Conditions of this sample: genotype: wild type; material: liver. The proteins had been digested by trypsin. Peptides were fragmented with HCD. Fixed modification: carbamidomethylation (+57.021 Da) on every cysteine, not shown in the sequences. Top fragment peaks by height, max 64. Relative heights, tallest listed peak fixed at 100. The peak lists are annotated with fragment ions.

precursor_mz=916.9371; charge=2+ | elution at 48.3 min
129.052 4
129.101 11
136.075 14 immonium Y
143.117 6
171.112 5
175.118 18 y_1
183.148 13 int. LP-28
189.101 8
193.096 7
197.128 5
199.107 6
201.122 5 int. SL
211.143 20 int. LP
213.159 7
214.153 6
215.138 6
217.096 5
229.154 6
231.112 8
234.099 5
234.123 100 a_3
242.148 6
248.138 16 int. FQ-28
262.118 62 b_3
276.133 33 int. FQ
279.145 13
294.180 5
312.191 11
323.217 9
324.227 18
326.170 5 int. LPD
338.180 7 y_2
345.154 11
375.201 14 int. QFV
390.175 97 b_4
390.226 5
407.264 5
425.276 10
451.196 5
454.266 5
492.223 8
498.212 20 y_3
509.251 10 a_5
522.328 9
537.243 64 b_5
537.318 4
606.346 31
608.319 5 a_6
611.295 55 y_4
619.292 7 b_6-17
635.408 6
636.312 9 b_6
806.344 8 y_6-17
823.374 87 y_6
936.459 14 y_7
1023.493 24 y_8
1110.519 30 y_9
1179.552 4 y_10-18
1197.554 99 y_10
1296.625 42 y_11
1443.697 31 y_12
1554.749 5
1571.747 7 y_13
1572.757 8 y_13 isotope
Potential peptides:
  GGFQFVSSSLPDICYR, probability 99%
Theoretical neutral mass: 1831.8563 Da | Precursor error: +1.8 ppm | Cleavages seen: 12 of 15 | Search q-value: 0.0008 | Measured neutral mass: 1831.860 Da | Residues the ladder does not order: G1-F3, P11-D12